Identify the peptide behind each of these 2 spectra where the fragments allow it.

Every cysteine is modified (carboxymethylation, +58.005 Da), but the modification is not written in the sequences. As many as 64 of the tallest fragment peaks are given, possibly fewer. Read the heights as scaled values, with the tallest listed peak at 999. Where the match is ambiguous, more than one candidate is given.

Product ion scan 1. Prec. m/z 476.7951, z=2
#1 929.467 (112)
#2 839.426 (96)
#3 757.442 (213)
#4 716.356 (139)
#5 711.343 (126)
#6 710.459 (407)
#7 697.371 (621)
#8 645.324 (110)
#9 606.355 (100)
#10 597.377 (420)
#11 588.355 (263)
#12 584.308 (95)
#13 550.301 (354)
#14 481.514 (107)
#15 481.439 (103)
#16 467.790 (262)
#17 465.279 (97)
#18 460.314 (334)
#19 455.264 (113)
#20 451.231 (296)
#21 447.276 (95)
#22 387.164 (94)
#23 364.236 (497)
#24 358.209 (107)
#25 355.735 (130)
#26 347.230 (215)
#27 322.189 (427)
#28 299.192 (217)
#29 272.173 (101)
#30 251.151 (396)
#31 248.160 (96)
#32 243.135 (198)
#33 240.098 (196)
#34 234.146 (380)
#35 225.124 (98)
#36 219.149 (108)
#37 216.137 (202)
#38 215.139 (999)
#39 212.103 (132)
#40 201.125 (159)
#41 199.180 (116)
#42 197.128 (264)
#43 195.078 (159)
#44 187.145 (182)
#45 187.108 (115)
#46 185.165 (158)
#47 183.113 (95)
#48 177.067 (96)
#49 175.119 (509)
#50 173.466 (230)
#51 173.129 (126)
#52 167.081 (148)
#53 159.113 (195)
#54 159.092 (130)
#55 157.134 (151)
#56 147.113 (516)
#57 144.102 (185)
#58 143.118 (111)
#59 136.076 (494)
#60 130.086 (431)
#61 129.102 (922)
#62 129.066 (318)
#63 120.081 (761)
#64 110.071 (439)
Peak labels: [(215.14, "a2"), (129.10, "y1-H2O"), (147.11, "y1"), (364.24, "internal IIH"), (110.07, "imm. H"), (130.09, "y1-NH3"), (597.38, "y5"), (710.46, "y6"), (234.15, "y2"), (460.31, "y4"), (588.36, "b5-H2O"), (467.79, "precursor-H2O(2+)"), (299.19, "y5(2+)"), (347.23, "y3"), (216.14, "y2-H2O"), (243.14, "b2"), (355.74, "y6(2+)"), (606.36, "b5"), (225.12, "b2-H2O")]
Assignment: EIIHLISK
Probability correct: 0.99

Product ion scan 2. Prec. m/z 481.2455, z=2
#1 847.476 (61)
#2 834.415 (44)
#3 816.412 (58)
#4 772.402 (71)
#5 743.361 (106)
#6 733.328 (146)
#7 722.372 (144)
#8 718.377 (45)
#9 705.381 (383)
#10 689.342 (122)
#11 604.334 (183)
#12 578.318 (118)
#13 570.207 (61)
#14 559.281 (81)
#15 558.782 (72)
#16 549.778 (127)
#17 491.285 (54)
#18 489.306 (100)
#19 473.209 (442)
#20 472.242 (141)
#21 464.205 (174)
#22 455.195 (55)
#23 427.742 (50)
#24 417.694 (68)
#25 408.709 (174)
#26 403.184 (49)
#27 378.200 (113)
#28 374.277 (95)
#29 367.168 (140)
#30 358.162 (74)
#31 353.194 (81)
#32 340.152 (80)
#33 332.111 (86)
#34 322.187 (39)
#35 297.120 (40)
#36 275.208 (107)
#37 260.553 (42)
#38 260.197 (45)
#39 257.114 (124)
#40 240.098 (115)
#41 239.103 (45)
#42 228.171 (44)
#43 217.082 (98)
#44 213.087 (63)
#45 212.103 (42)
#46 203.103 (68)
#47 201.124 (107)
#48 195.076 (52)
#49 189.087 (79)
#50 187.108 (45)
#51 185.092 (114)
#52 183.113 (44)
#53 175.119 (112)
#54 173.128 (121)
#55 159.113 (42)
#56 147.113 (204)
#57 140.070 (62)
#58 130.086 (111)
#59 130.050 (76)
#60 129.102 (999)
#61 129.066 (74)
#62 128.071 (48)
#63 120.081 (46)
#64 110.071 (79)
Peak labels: [(129.10, "y1-H2O"), (705.38, "y6"), (147.11, "y1"), (604.33, "y5"), (408.71, "y7-H2O(2+)"), (472.24, "precursor-H2O(2+)"), (257.11, "b2"), (130.09, "y1-NH3"), (275.21, "y2"), (489.31, "y4"), (374.28, "y3"), (332.11, "internal TDD"), (353.19, "y6(2+)"), (340.15, "b3-H2O"), (358.16, "b3"), (570.21, "b5-H2O"), (816.41, "y7-H2O"), (128.07, "b1"), (239.10, "b2-H2O"), (834.42, "y7")]
Assignment: [+27.9949]-VETDDVKK
Probability correct: 0.75
Could also be: another sequence or form 0.25

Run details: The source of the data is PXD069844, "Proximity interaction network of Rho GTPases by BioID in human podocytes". This sample is of Homo sapiens origin. Proteolysis was carried out with trypsin. Which instrument? Orbitrap Fusion.